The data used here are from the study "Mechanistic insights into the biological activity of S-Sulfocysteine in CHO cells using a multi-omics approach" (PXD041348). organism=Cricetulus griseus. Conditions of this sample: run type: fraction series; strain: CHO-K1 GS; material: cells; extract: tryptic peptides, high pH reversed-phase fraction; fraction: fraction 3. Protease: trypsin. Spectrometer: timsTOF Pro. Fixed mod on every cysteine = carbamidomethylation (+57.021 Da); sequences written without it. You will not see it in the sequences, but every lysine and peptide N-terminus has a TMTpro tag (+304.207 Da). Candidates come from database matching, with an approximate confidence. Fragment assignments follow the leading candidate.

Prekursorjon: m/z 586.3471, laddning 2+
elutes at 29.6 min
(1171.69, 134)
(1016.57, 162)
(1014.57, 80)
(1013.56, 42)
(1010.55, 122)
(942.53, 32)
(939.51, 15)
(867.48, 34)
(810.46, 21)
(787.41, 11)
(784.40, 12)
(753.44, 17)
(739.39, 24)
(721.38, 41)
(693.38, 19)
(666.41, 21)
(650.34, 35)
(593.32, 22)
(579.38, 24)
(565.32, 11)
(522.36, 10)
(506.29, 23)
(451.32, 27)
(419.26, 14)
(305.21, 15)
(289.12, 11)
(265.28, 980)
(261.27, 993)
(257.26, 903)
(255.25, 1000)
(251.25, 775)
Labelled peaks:
y1 +K: 451.32
y2 +A: 522.36
y3 +G: 579.38
y4 +S: 666.41
y5 +S: 753.44
y6 +G: 810.46
b2 +GG: 419.26
b3 +S: 506.29
b4 +S: 593.32
b5 +G: 650.34
b6 +A: 721.38
a4: 565.32
a6: 693.38
precursor: 1171.69
cleaved tag: 305.21
Ranked matches:
- GGSSGAK (prob. 0.90)
PTMs: only the fixed ones
Monoisotopic mass: 1170.6854 Da
Error: -4.9 ppm
Intensity explained: 8%
Bond coverage: 6 of 6
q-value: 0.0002
Observed mass: 1170.680 Da
Order not fixed by the main ion series: none